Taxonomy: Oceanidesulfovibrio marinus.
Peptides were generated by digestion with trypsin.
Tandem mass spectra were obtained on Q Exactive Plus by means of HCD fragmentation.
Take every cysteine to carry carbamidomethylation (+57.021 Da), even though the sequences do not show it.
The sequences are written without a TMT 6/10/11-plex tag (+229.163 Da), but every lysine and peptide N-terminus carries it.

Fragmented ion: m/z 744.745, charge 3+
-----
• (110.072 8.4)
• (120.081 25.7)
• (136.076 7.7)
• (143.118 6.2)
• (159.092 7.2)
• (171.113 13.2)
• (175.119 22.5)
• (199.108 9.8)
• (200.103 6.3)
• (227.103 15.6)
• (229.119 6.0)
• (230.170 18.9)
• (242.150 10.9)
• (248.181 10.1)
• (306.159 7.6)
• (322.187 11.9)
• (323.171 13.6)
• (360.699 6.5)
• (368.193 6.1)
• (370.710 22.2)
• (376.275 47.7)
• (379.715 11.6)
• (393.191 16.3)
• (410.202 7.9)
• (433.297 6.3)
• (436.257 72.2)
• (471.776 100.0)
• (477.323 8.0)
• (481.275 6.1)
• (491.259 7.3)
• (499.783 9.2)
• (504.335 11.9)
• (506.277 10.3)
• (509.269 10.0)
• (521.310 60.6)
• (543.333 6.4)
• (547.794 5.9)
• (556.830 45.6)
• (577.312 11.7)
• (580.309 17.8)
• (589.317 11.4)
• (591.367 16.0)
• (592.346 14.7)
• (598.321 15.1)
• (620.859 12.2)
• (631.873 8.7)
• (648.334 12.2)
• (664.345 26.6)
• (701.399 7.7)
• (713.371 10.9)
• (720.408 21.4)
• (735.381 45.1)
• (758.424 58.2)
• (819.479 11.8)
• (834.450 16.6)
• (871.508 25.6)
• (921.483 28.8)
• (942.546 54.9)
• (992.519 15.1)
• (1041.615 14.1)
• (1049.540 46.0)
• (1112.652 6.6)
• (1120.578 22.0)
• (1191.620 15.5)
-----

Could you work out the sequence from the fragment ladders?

Precursor m/z 744.745, charge 3+, neutral mass 2231.213 Da.

Beginning at water plus a proton (19.018), read the y ions from the C-terminus:
y1 175.119: +156.101 = R
y2 306.159: +131.040 = M
y3 393.191: +87.032 = S
y4 506.277: +113.086 = L/I
y5 577.312: +71.035 = A
y6 664.345: +87.033 = S
y7 735.381: +71.036 = A
y8 834.450: +99.069 = V
y9 921.483: +87.033 = S
y10 992.519: +71.036 = A
y11 1049.540: +57.021 = G
y12 1120.578: +71.038 = A
y13 1191.620: +71.042 = A
From the final y ion to the whole peptide (MH+): 1040.60 = an unread stretch

The b series is read from the N-terminus and starts from a proton (1.007):
b(n) 543.333: +542.326 = an unread stretch
b(n) 701.399: +158.066 = a gap consistent with A + S, or G + T
b(n) 758.424: +57.025 = G
b(n) 871.508: +113.084 = L/I
b(n) 942.546: +71.038 = A
b(n) 1041.615: +99.069 = V
b(n) 1112.652: +71.037 = A

The steps fix {542.326}{158.066}GLAVAAGASVASALSMR, where a mass stands for residues that they leave open. Each L may be isoleucine.

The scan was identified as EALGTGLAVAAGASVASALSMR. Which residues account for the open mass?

- (+229.16)-EAL: calculated 542.327, observed 542.326
- GT: calculated 158.069, observed 158.066
The whole peptide comes to 2231.215 Da, against 2231.213 measured.

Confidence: very strong, 99%
Fragment annotation: 175.12: y1 | 200.10: internal AAG | 230.17: whole tag | 242.15: internal ALG | 306.16: y2 | 368.19: y7++ | 393.19: y3 | 506.28: y4 | 543.33: b3 | 577.31: y5 | 664.35: y6 | 701.40: b5 | 735.38: y7 | 758.42: b6 | 834.45: y8 | 871.51: b7 | 921.48: y9 | 942.55: b8 | 992.52: y10 | 1041.62: b9 | 1049.54: y11 | 1112.65: b10 | 1120.58: y12 | 1191.62: y13